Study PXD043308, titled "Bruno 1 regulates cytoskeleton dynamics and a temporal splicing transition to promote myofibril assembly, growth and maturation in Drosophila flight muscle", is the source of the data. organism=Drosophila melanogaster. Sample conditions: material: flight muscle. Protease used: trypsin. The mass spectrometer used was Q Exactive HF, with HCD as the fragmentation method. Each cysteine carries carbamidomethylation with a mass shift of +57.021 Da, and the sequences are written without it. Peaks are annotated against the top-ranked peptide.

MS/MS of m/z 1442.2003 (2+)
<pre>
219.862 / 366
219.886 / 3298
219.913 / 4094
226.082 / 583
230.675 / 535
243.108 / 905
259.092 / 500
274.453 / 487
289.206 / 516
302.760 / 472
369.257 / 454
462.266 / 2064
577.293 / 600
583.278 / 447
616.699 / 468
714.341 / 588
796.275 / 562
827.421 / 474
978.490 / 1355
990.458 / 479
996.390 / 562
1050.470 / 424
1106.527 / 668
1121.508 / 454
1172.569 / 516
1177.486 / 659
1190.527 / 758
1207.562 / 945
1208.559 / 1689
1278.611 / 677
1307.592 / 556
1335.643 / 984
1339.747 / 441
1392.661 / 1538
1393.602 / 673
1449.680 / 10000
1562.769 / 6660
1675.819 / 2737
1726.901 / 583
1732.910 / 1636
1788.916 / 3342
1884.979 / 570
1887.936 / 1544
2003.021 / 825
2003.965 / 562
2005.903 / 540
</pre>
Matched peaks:
- y4, 462.266
- y5 +D, 577.293
- y11, 1106.527
- y12 +T, 1207.562
- y13 +A, 1278.611
- y14 +G, 1335.643
- y15 +G, 1392.661
- y16 +G, 1449.680
- y17 +I, 1562.769
- y18 +I, 1675.819
- y19 +L, 1788.916
- y21 +DV, 2003.021
- b9, 996.390
- b11 +VL, 1208.559
- b11-H2O, 1190.527
- b20-H2O, 1887.936
- internal GGGA, 243.108
- internal EE, 259.092
Best hit: SLMSGEEFDVLIIGGGATGAGCALDSVTR - 90%
PTMs: only the fixed ones; Elemental formula: C121H199N33O44S2; Calculated monoisotopic mass: 2882.3790 Da; Explained intensity: 62%; Bond coverage: 13 of 28; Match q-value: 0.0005; Source protein: Glycerol-3-phosphate dehydrogenase (Gpo1, Q7K569); Residues: 57-85; Protein's organism: Drosophila melanogaster; Measured neutral mass: 2882.386 Da; Residues whose order the peaks leave open: S1-F8, G19-L24, S26-R29